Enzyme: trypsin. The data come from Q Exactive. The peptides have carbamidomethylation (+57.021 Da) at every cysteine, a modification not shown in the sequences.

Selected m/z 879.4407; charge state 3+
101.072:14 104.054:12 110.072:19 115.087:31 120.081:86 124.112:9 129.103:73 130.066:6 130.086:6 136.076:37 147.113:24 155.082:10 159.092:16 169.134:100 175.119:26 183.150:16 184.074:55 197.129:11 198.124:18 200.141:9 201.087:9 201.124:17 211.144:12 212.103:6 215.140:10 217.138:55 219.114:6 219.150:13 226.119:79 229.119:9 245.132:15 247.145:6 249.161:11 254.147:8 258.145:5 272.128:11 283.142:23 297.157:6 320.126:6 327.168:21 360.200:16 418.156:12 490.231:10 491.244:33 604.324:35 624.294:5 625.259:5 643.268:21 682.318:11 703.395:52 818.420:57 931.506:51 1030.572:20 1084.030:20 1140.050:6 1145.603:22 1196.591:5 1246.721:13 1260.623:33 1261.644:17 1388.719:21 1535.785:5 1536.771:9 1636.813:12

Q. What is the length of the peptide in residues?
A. 23 residues long.

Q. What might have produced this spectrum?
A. LMPQTSNDITFKDDVLDVLMANR - near certain, 99%

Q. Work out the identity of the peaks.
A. 101.072 = immonium Q, 104.054 = immonium M, 120.081 = immonium F, 175.119 = y1, 197.129 = internal IT-H2O, 198.124 = internal PQ-CO, 201.124 = internal DI-CO, 215.140 = internal IT, 217.138 = a2, 226.119 = internal PQ, 229.119 = internal DI, 245.132 = b2, 327.168 = internal PQT, 360.200 = y3, 418.156 = internal TSND, 491.244 = y4, 604.324 = y5, 643.268 = internal PQTSND, 703.395 = y6, 818.420 = y7, 931.506 = y8, 1030.572 = y9, 1084.030 = y19++, 1145.603 = y10, 1196.591 = y21++, 1260.623 = y11, 1388.719 = y12, 1535.785 = y13, 1636.813 = y14